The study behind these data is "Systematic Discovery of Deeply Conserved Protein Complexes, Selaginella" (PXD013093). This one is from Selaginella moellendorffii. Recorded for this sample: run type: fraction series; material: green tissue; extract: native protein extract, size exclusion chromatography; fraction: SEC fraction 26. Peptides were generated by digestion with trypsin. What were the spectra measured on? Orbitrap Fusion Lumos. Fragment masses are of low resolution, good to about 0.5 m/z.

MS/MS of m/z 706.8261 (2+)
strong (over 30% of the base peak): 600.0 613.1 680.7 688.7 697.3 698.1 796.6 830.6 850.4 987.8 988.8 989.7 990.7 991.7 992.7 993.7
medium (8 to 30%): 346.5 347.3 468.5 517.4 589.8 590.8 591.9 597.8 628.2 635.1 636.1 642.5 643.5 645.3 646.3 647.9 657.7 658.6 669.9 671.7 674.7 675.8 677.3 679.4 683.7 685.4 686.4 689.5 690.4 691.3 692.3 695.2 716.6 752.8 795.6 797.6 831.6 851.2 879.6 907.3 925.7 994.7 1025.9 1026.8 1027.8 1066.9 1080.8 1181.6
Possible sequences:
1) TSGSSYNAQGLDGR: 99%
Elemental formula: C56H89N19O24; Explained intensity: 18%; Observed mass: 1411.638 Da
Assigned peaks:
| m/z | ion |
|---|---|
| 347.3 | y3 |
| 517.4 | y5 |
| 613.1 | y12(2+) |
| 645.3 | y6 |
| 646.3 | y6 M+1 |
| 679.4 | b7-18 |
| 697.3 | b7 |
| 716.6 | y7 |
| 830.6 | y8 |
| 831.6 | y8 M+1 |
| 1181.6 | b12 |